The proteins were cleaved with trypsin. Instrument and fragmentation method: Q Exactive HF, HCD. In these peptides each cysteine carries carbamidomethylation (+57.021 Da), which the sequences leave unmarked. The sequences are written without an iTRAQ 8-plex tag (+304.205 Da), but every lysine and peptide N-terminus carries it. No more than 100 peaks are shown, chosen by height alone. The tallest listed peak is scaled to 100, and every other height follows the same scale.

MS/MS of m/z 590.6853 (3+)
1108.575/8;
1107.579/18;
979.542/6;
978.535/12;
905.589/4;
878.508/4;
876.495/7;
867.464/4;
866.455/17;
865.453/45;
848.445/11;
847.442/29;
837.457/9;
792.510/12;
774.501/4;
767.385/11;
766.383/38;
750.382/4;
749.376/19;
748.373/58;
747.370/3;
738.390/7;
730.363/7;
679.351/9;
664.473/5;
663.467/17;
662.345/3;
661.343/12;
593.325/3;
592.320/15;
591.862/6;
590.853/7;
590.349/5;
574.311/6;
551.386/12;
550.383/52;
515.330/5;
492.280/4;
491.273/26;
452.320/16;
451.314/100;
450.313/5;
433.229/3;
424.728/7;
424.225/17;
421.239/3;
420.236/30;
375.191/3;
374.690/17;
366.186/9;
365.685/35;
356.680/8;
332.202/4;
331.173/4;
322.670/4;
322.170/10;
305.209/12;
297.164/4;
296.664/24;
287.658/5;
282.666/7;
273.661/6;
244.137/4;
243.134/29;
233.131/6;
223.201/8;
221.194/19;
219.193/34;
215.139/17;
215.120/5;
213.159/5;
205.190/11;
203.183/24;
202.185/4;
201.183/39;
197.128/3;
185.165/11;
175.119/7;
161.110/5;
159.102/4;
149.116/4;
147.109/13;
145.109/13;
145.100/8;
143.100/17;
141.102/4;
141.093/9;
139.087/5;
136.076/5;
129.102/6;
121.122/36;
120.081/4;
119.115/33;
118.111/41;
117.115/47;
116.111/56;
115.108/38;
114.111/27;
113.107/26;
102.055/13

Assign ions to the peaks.
451.314 is y1, 748.373 is b5-H2O, 116.111 is reporter ion, 550.383 is y2, 117.115 is reporter ion, 865.453 is b6, 118.111 is reporter ion, 115.108 is reporter ion, 766.383 is b5, 121.122 is reporter ion, 119.115 is reporter ion, 420.236 is b1, 847.442 is b6-H2O, 243.134 is int IE, 114.111 is reporter ion, 113.107 is reporter ion, 491.273 is b2, 749.376 is b5-H2O M+1, 1107.579 is b8, 663.467 is y3, 215.139 is int IE-CO, 866.455 is b6 M+1, 452.320 is y1 M+1, 592.320 is b3, 102.055 is imm. E, 305.209 is whole tag, 978.535 is b7, 551.386 is y2 M+1, 792.510 is y4, 661.343 is b4-H2O, 767.385 is b5 M+1, 185.165 is int VI-CO, 848.445 is b6-H2O M+1, 837.457 is a6, 679.351 is b4, 1108.575 is b8 M+1, 738.390 is a5, 979.542 is b7 M+1, 574.311 is b3-H2O, 213.159 is int VI, 664.473 is y3 M+1, 774.501 is y4-H2O, 905.589 is y5, 750.382 is b5-H2O M+2, 867.464 is b6 M+2, 244.137 is int IE M+1, 492.280 is b2 M+1, 421.239 is b1 M+1, 593.325 is b3 M+1, 662.345 is b4-H2O M+1

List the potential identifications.
DATSSVIELVK 99%

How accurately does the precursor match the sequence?
Since the calculated m/z is 590.6871, the error works out to -3.1 ppm.